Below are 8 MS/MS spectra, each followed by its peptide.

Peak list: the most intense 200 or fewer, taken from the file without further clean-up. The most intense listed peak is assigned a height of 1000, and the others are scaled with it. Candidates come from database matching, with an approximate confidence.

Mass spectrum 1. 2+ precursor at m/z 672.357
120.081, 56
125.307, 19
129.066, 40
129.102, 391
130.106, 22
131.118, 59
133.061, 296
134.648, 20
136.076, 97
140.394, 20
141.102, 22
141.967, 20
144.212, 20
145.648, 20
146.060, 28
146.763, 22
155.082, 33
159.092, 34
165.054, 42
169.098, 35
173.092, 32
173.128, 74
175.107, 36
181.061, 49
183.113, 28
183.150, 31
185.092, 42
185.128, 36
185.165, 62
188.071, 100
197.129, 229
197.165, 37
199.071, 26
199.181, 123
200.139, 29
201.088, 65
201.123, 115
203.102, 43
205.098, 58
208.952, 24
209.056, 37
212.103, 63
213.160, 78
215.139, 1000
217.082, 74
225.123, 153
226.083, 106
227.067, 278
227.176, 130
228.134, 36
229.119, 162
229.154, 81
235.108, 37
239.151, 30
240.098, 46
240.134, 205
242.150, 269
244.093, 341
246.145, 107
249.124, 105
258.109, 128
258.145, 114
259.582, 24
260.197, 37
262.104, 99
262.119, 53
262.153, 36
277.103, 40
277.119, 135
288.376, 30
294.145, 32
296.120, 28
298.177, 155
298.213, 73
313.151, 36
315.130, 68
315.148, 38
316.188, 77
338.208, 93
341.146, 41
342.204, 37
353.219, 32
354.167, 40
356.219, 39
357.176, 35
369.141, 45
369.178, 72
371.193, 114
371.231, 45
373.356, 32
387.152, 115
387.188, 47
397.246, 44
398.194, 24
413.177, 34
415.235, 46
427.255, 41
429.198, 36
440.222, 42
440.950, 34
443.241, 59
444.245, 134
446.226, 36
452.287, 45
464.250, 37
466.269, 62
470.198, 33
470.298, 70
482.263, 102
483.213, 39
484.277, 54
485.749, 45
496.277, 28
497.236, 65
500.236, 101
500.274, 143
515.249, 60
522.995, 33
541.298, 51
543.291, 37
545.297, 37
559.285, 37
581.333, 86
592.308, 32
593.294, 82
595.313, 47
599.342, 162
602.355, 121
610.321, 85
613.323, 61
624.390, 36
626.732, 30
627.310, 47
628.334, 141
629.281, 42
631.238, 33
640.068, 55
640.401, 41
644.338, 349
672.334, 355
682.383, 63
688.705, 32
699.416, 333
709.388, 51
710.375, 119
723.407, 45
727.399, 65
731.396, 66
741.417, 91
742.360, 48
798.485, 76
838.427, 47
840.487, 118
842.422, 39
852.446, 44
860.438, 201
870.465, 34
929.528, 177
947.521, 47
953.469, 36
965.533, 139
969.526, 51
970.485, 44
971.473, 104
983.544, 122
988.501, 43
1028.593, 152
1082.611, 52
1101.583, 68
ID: EILQEEKLVEN 0.99
Monoisotopic mass: 1342.6980 Da
Species: Caenorhabditis elegans
Measured neutral mass: 1342.699 Da
Order not fixed by the main ion series: E1-I2
Peak identities:
133.061  y1
215.139  a2
225.123  b2-H2O
244.093  y2-H2O
262.104  y2
338.208  b3-H2O
342.204  LVE internal
353.219  EKL-H2O internal
356.219  b3
369.141  QEE-H2O internal
369.178  EEK-H2O internal
371.193  LQE internal
371.231  EKL internal
387.152  QEE internal
387.188  EEK internal
466.269  b4-H2O
470.298  EKLV internal
484.277  b4
485.749  y8-H2O²⁺
500.236  LQEE internal
500.274  EEKL internal
515.249  QEEK internal
595.313  b5-H2O
602.355  y5
613.323  b5
731.396  y6
742.360  b6
842.422  y7-H2O
852.446  b7-H2O
860.438  y7
870.465  b7
965.533  b8-H2O
970.485  y8-H2O
971.473  y8-NH3
983.544  b8
988.501  y8
1082.611  b9
1101.583  y9

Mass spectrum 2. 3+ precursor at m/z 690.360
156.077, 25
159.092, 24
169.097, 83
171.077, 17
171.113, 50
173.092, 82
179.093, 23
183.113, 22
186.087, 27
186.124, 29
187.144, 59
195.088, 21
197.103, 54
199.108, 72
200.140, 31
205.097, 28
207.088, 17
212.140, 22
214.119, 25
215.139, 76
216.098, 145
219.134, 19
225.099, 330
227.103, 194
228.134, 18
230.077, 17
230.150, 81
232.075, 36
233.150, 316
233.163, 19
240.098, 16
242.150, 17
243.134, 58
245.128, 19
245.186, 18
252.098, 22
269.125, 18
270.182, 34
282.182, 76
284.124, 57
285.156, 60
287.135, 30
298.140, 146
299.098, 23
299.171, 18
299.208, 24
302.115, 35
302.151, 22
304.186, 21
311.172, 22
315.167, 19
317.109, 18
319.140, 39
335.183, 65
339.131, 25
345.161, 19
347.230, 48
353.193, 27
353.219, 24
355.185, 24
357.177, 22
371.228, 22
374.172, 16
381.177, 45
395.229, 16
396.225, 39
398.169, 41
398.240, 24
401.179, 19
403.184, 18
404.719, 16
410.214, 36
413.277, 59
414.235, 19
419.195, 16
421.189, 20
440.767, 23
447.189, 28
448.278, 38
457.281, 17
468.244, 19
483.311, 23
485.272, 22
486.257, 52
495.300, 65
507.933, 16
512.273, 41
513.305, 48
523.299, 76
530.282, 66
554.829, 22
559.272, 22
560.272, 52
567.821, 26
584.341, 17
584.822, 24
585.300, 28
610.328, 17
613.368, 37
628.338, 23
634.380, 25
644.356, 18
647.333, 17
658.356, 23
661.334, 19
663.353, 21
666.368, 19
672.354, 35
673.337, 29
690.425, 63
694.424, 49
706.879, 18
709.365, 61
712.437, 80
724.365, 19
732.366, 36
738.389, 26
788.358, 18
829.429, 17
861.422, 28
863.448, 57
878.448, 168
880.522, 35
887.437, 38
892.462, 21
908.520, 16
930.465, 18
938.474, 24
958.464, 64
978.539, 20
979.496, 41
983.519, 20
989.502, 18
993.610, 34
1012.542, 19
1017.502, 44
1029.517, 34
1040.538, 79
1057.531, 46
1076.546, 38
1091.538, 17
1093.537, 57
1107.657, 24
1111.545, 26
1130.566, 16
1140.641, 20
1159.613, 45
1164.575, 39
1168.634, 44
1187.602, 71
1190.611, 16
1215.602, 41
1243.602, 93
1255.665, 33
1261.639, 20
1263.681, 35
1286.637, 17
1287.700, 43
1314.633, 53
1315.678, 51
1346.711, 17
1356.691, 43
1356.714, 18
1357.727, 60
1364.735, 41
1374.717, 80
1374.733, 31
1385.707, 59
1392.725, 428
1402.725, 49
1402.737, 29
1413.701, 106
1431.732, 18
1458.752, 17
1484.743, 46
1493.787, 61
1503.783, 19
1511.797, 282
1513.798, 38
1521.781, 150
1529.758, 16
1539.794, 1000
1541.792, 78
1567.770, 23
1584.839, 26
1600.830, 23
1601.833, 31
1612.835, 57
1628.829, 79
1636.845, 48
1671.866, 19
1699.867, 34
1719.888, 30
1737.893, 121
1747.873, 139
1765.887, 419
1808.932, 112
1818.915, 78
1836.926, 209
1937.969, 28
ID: HSKGLGEVAVREEFPEATI 0.99
Monoisotopic mass: 2068.0589 Da
Species: Caenorhabditis elegans
Measured neutral mass: 2068.058 Da
Order not fixed by the main ion series: H1-S2, G6-E7
Peak identities:
171.113  GL internal
173.092  AT internal
186.124  KG internal
197.103  a2
199.108  PE-CO internal
207.088  b2-H2O
215.139  y2-H2O
225.099  b2
227.103  PE internal
228.134  GLG internal
233.150  y2
245.128  FP internal
270.182  VAV internal
298.140  PEA internal
299.208  KGL internal
304.186  y3
335.183  b3-H2O
353.193  b3
355.185  b7²⁺
357.177  GLGE internal
374.172  EFP internal
404.719  b8²⁺
410.214  b4
512.273  y5-H2O
523.299  b5
530.282  y5
567.821  b11²⁺
709.365  b7
978.539  b10
1091.538  y9
1190.611  y10
1261.639  y11
1263.681  b12
1364.735  a13
1374.717  b13-H2O
1392.725  b13
1511.797  a14
1521.781  b14-H2O
1529.758  y14-NH3
1539.794  b14
1636.845  b15
1699.867  y16-NH3
1737.893  a16
1747.873  b16-H2O
1765.887  b16
1808.932  a17
1818.915  b17-H2O
1836.926  b17
1937.969  b18

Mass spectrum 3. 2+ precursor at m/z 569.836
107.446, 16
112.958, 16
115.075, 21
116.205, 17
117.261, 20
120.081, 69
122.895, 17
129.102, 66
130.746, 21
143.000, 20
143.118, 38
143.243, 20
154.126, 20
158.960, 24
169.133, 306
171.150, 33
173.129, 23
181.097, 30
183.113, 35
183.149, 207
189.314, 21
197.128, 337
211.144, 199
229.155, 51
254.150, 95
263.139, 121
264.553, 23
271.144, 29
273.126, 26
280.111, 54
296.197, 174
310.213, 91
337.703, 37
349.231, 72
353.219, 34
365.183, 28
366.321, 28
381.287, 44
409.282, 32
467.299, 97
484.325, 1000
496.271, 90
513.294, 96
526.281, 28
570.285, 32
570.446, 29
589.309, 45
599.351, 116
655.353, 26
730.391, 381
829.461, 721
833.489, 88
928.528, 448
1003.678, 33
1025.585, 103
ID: LPVVMDPVLR 0.99
Monoisotopic mass: 1137.6580 Da
Species: Caenorhabditis elegans
Measured neutral mass: 1137.657 Da
Order not fixed by the main ion series: P7-R10
Peak identities:
169.133  PV-CO internal
183.149  a2
197.128  PV internal
211.144  b2
296.197  PVV internal
310.213  b3
381.287  a4
409.282  b4
467.299  y4-NH3
484.325  y4
513.294  y9²⁺
599.351  y5
655.353  b6
730.391  y6
829.461  y7
928.528  y8
1025.585  y9

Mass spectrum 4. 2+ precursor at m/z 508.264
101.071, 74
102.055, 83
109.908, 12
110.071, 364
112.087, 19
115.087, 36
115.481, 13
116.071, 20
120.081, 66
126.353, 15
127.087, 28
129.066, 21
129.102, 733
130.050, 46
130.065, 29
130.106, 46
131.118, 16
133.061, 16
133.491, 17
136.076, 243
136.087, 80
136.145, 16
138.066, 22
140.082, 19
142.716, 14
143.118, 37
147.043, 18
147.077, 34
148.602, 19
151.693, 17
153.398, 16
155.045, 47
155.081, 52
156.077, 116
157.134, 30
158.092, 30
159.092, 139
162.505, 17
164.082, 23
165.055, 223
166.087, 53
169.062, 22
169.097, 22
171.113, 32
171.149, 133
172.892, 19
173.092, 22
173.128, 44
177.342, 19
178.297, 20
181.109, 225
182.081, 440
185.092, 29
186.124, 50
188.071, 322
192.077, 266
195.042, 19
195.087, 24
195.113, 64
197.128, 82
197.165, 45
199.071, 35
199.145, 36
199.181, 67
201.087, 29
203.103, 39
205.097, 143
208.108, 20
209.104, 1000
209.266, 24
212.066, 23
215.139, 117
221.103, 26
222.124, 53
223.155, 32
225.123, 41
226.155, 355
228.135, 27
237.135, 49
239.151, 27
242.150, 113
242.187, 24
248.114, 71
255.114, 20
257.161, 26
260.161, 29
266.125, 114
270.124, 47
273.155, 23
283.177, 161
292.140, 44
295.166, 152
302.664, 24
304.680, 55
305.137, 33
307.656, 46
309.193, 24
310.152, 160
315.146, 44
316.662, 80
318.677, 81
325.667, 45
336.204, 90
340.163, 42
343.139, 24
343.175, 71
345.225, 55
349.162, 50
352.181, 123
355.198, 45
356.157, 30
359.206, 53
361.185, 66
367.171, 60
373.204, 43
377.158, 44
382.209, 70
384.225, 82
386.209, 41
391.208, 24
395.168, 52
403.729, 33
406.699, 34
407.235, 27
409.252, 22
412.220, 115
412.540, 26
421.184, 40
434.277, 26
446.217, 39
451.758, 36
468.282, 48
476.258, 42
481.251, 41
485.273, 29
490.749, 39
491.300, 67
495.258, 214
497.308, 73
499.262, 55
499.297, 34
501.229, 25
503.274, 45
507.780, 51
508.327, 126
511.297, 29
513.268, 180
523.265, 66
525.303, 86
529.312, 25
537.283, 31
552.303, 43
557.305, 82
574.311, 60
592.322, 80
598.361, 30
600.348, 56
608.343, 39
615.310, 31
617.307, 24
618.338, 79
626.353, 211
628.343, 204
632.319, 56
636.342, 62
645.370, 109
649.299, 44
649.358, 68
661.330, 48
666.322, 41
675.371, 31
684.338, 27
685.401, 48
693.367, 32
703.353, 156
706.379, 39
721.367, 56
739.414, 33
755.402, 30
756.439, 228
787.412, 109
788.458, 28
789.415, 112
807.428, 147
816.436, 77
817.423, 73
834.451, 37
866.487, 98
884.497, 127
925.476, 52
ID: AHTGPKELY 0.99
Monoisotopic mass: 1014.5134 Da
Species: Caenorhabditis elegans
Measured neutral mass: 1014.513 Da
Order not fixed by the main ion series: A1-H2
Peak identities:
102.055  imm(E)
110.071  imm(H)
136.076  imm(Y)
181.109  a2
182.081  y1
209.104  b2
283.177  GPK internal
292.140  b3-H2O
295.166  y2
310.152  b3
349.162  b4-H2O
352.181  b7-H2O²⁺
355.198  PKE internal
361.185  b7²⁺
367.171  b4
384.225  TGPK internal
412.220  GPKE internal
446.217  b5-H2O
468.282  PKEL internal
499.262  precursor-H2O²⁺
552.303  y4
574.311  b6-H2O
592.322  b6
649.358  y5
693.367  a7
703.353  b7-H2O
706.379  y6
721.367  b7
789.415  y7-H2O
807.428  y7
816.436  b8-H2O
817.423  b8-NH3
834.451  b8

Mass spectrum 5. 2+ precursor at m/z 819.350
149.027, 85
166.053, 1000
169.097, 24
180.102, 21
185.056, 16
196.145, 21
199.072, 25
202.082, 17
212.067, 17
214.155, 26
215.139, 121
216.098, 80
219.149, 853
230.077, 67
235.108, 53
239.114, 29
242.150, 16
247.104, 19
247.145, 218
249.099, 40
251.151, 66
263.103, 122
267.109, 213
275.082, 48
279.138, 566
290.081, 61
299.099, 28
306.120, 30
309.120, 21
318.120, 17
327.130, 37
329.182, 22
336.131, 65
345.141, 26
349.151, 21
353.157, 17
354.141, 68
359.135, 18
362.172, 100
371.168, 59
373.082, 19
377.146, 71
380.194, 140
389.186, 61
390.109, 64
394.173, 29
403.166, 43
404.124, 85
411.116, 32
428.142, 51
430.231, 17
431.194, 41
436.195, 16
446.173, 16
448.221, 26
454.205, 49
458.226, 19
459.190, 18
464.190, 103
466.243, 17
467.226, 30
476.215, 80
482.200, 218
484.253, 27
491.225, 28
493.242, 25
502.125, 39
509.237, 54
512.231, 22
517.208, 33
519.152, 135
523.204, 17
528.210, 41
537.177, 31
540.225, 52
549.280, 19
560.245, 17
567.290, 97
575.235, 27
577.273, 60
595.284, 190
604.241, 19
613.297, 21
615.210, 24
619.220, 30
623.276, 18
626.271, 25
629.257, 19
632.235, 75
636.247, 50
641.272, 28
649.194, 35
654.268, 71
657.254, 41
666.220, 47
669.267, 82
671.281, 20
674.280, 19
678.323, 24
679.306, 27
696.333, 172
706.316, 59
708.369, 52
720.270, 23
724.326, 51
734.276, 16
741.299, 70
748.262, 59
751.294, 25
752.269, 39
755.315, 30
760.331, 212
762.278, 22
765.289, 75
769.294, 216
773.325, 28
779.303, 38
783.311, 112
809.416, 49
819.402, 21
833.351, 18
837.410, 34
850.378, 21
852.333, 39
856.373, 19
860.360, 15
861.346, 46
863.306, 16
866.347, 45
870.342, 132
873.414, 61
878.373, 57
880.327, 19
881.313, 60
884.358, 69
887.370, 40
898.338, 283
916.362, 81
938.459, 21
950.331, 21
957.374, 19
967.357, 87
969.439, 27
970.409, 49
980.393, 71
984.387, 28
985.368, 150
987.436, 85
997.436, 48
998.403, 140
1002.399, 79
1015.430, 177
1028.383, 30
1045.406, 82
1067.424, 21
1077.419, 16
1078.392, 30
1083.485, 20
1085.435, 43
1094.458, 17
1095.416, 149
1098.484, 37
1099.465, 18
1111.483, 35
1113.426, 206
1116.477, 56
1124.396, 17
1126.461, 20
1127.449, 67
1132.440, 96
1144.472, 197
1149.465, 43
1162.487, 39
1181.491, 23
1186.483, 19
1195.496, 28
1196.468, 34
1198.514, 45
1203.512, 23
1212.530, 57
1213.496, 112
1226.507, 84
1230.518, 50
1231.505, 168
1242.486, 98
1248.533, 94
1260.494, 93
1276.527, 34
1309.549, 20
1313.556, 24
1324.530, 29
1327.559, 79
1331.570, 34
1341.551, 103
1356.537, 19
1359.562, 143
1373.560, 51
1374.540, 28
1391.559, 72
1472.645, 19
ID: VFDNC[Carbamidomethyl]EIHESQIM[Oxidation] 0.99
Monoisotopic mass: 1636.6861 Da
Species: Caenorhabditis elegans
Measured neutral mass: 1636.685 Da
Order not fixed by the main ion series: V1-F2
Peak identities:
166.053  y1
202.082  DN-CO internal
214.155  QI-CO internal
215.139  y2-CH4SO
216.098  SQ internal
219.149  a2
230.077  DN internal
235.108  FD-CO internal
239.114  HE-CO internal
242.150  QI internal
247.145  b2
249.099  HE-H2O internal
251.151  IH internal
263.103  FD internal
267.109  HE internal
275.082  NC[Carbamidomethyl] internal
279.138  y2
290.081  C[Carbamidomethyl]E internal
327.130  ESQ-H2O internal
329.182  SQI internal
336.131  HES-H2O internal
345.141  ESQ internal
354.141  HES internal
362.172  b3
377.146  FDN internal
380.194  EIH internal
389.186  y3-H2O
390.109  DNC[Carbamidomethyl] internal
403.166  C[Carbamidomethyl]EI internal
404.124  NC[Carbamidomethyl]E internal
430.231  y4-CH4SO
448.221  a4
458.226  ESQI internal
459.190  b4-NH3
467.226  IHES internal
476.215  b4
482.200  HESQ internal
509.237  EIHE internal
517.208  NC[Carbamidomethyl]EI internal
519.152  DNC[Carbamidomethyl]E internal
537.177  FDNC[Carbamidomethyl] internal
540.225  C[Carbamidomethyl]EIH internal
619.220  b5-NH3
623.276  y5
636.247  b5
671.281  b11-H2O²⁺
696.333  y6-CH4SO
748.262  b6-NH3
760.331  y6
765.289  b6
809.416  y7-CH4SO
850.378  a7
860.360  b7-H2O
861.346  b7-NH3
873.414  y7
878.373  b7
938.459  y8-CH4SO
987.436  a8
998.403  b8-NH3
1015.430  b8
1098.484  y9-CH4SO
1116.477  a9
1126.461  b9-H2O
1127.449  b9-NH3
1144.472  b9
1162.487  y9
1203.512  a10
1212.530  y10-CH4SO
1213.496  b10-H2O
1231.505  b10
1276.527  y10
1327.559  y11-CH4SO
1331.570  a11
1341.551  b11-H2O
1359.562  b11
1373.560  y11-H2O
1374.540  y11-NH3
1391.559  y11
1472.645  b12

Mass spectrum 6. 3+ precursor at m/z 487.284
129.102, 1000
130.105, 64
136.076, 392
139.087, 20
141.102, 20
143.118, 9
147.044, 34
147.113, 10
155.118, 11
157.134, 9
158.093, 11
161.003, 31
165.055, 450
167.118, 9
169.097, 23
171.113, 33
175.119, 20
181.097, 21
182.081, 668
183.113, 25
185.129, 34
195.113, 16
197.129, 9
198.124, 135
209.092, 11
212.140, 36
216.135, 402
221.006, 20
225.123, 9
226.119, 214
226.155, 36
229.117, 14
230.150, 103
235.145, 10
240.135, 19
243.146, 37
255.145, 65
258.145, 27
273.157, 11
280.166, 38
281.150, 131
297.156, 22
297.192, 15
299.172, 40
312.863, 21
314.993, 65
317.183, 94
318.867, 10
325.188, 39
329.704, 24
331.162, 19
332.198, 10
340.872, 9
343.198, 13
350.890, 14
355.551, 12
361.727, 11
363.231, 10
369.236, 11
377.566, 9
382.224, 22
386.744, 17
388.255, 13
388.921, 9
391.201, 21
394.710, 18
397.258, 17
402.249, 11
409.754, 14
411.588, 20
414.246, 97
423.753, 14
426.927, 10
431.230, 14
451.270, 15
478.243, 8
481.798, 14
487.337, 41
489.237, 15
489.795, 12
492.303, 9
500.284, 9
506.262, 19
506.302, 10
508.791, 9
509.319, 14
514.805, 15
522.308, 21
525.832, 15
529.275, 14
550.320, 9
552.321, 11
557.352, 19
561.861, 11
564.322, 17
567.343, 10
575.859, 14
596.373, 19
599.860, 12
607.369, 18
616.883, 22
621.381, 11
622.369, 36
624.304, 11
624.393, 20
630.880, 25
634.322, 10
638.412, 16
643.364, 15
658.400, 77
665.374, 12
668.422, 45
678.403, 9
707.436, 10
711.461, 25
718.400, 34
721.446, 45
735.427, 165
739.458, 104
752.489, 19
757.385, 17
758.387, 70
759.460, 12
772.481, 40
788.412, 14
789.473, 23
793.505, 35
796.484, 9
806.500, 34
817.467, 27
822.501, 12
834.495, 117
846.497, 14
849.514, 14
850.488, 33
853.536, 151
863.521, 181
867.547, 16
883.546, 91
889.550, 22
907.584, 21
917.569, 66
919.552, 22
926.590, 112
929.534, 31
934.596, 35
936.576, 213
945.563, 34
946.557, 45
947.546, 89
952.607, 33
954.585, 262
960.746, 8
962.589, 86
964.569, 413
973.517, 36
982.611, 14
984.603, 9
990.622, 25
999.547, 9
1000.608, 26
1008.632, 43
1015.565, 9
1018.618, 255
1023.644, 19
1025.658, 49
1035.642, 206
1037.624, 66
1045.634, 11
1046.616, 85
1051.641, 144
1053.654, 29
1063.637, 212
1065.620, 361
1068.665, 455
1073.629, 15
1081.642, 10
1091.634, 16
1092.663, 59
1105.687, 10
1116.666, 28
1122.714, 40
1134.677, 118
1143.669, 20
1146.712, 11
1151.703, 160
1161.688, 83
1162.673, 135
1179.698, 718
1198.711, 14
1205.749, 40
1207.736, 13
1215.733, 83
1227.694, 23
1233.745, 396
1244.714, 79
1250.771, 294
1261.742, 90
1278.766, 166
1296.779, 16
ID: SKTKGRPKAPQVY 0.99
Monoisotopic mass: 1458.8307 Da
Measured neutral mass: 1458.830 Da
Order not fixed by the main ion series: S1-K2, G5-R6, P7-K8
Peak identities:
136.076  imm(Y)
182.081  y1
198.124  b2-H2O
216.135  b2
281.150  y2
297.156  APQ internal
297.192  PKA internal
299.172  b3-H2O
317.183  b3
325.188  PQV internal
329.704  b6²⁺
391.201  y3-H2O
489.237  y4-NH3
506.262  y4
522.308  PKAPQ internal
630.880  b12-H2O²⁺
658.400  b6
883.546  b8
926.590  a9
936.576  b9-H2O
954.585  b9
1015.565  y9
1023.644  a10
1051.641  b10
1143.669  y10
1151.703  a11
1161.688  b11-H2O
1162.673  b11-NH3
1179.698  b11
1227.694  y11-NH3
1244.714  y11
1250.771  a12
1261.742  b12-NH3
1278.766  b12

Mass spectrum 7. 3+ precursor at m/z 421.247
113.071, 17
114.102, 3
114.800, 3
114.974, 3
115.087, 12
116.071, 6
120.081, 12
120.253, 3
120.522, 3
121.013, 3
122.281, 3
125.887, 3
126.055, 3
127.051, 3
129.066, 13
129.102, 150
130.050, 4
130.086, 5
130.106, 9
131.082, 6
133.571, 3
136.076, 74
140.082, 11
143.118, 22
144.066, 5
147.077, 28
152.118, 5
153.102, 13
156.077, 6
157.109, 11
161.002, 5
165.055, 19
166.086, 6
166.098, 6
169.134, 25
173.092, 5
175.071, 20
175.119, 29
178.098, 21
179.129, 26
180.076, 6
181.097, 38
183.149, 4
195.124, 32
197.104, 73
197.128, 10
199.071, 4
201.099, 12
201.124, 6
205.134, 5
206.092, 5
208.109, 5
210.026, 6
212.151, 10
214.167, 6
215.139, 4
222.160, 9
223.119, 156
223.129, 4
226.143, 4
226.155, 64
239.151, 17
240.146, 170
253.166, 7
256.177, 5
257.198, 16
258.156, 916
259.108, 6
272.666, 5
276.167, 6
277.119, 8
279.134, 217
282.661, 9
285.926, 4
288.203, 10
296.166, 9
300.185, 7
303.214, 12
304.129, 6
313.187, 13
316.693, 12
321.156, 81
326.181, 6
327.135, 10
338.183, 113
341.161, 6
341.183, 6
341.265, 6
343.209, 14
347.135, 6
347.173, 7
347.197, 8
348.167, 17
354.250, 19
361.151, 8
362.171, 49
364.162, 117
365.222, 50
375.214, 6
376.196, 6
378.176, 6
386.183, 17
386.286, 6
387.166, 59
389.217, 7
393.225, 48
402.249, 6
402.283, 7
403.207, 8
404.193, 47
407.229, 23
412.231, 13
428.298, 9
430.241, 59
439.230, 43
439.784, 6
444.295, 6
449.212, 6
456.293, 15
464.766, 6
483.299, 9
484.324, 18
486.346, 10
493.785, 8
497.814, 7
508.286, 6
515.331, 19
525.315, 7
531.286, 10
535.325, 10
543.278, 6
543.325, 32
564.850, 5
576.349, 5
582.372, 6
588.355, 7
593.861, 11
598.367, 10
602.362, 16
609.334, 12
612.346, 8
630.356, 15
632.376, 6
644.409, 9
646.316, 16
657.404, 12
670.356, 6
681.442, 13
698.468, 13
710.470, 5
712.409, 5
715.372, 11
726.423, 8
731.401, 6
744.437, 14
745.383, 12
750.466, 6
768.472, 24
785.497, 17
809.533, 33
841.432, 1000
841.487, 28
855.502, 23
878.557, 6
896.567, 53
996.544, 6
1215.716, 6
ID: SSVRISPKKPY 0.90
Monoisotopic mass: 1260.7190 Da
Species: Caenorhabditis elegans
Measured neutral mass: 1260.719 Da
Order not fixed by the main ion series: V3-R4, P10-Y11
Peak identities:
136.076  imm(Y)
147.077  a2
175.071  b2
279.134  y2
316.693  y5²⁺
389.217  y3-H2O
402.249  a4
407.229  y3
412.231  b4-H2O
430.241  b4
483.299  b9-H2O²⁺
515.331  a5
525.315  b5-H2O
535.325  y4
543.325  b5
602.362  a6
612.346  b6-H2O
630.356  b6
632.376  y5
855.502  b8

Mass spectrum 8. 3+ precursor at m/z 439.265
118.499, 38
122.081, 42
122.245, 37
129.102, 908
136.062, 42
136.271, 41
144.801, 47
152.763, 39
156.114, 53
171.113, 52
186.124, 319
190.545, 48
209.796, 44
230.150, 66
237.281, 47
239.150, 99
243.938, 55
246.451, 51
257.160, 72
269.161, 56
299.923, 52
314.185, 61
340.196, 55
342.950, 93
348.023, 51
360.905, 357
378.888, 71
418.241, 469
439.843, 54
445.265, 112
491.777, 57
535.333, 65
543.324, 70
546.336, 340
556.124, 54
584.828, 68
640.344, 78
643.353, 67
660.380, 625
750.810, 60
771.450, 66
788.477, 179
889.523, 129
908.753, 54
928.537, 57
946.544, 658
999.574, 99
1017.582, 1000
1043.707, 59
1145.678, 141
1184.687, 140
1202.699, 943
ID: IGKAGTKNKGRVS 0.99
Monoisotopic mass: 1314.7732 Da
Species: Caenorhabditis elegans
Measured neutral mass: 1314.773 Da
Order not fixed by the main ion series: G10-S13
Peak identities:
171.113  b2
186.124  GK internal
230.150  TK internal
257.160  GKA internal
314.185  GKAG internal
418.241  y4
445.265  y8²⁺
546.336  y5
643.353  y6-NH3
660.380  y6
771.450  y7-NH3
788.477  y7
889.523  y8
928.537  y9-H2O
946.544  y9
999.574  y10-H2O
1017.582  y10
1145.678  y11
1184.687  y12-H2O
1202.699  y12

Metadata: Derived from Caenorhabditis elegans. Digestion protease: chymotrypsin.